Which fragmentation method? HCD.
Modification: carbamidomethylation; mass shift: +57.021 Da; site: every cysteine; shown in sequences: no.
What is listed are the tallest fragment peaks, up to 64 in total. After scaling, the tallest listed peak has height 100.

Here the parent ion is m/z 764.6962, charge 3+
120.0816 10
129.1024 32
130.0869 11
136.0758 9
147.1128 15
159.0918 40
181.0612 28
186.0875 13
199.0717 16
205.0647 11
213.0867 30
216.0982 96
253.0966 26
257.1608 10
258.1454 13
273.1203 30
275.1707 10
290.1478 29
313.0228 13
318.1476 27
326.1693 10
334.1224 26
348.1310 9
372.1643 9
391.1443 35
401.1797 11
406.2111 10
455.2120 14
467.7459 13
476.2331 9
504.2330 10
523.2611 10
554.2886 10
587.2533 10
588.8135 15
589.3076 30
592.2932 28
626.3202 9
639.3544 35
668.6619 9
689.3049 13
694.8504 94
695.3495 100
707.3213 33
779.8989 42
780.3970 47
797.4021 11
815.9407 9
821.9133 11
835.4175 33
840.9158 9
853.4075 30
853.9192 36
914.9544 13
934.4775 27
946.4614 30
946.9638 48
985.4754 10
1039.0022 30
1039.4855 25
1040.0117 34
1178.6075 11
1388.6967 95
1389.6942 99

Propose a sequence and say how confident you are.
SQGQWM[+15.9949]GLPDLEVKDWMQK, 0.99

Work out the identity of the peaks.
147.1128 y1
275.1707 y2
406.2111 y3
592.2932 y4
707.3213 y5
835.4175 y6
934.4775 y7
467.7459 y7++
588.8135 y9++
1388.6967 y11
694.8504 y11++
779.8989 y13++
946.4614 y15++
1039.0022 y17++
216.0982 b2
273.1203 b3
401.1797 b4
587.2533 b5
129.1024 y1-H2O
130.0869 y1-NH3
257.1608 y2-H2O
258.1454 y2-NH3
689.3049 y5-H2O
523.2611 y8-H2O++
199.0717 b2-NH3
186.0875 internal-QG
205.0647 internal-M[+15.9949]G
213.0867 internal-PD
318.1476 internal-M[+15.9949]GL
326.1693 internal-LPD
334.1224 internal-WM[+15.9949]
391.1443 internal-WM[+15.9949]G
455.2120 internal-PDLE
504.2330 internal-WM[+15.9949]GL
159.0918 imm. W
695.3495 y11++ 13C
780.3970 y13++ 13C
946.9638 y15++ 13C
1389.6942 y11 13C

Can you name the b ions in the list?
b2, b3, b4 and b5.

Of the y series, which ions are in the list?
y1, y2, y3, y4, y5, y6, y7, y9, y11, y13, y15 and y17.

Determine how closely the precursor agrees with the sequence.
Theory gives m/z 764.6978; the error is then -2.1 ppm.

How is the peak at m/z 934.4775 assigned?
m/z 934.4775, ion y7, the last 7 residues (VKDWMQK), charge 1+.